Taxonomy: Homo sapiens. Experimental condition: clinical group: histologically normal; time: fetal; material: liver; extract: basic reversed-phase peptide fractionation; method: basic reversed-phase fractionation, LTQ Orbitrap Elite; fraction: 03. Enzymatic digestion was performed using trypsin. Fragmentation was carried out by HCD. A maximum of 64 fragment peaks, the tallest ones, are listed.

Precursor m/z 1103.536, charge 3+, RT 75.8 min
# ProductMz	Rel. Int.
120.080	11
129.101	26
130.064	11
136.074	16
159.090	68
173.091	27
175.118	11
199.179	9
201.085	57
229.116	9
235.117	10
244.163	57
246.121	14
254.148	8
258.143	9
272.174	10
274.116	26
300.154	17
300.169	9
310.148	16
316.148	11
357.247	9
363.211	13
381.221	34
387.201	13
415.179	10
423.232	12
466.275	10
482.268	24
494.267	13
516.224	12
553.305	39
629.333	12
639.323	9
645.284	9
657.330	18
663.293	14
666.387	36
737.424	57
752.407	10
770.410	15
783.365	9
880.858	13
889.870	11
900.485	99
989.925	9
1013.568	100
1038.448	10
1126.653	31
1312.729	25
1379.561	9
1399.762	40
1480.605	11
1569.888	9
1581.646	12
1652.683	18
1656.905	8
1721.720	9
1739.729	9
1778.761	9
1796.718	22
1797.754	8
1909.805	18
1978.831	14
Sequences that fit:
1) AEVDTFMFEGHDTTASGISWILYALATHPK (confidence 99%)
Monoisotopic mass: 3307.5860 Da
Bonds covered: 20 of 29
Order taken from the database: A1-E2, M7-T13, S16-G17, P29-K30
Peaks accounted for:
- y2, 244.16
- y3, 381.22
- y4, 482.27
- y5, 553.31
- y6, 666.39
- y7, 737.42
- y8, 900.49
- y9, 1013.57
- y10, 1126.65
- y11, 1312.73
- y12, 1399.76
- y15, 1656.91
- b2, 201.09
- b3, 300.15
- b4, 415.18
- b5, 516.22
- b6, 663.29
- b13, 1480.61
- b14, 1581.65
- b15, 1652.68
- b17, 1796.72
- b18, 1909.81
- y1-H2O, 129.10
- y3-H2O, 363.21
- b6-H2O, 645.28
- b17-H2O++, 889.87
- b19-H2O, 1978.83
- b19-H2O++, 989.93
- a2, 173.09
- EV internal, 229.12
- HP internal, 235.12
- SW-CO internal, 246.12
- SGI internal, 258.14
- WI-CO internal, 272.17
- SW internal, 274.12
- WI internal, 300.17
- ATH internal, 310.15
- VDT internal, 316.15
- ISW internal, 387.20
- LATH internal, 423.23
- Imm-F, 120.08
- Imm-Y, 136.07
- Imm-W, 159.09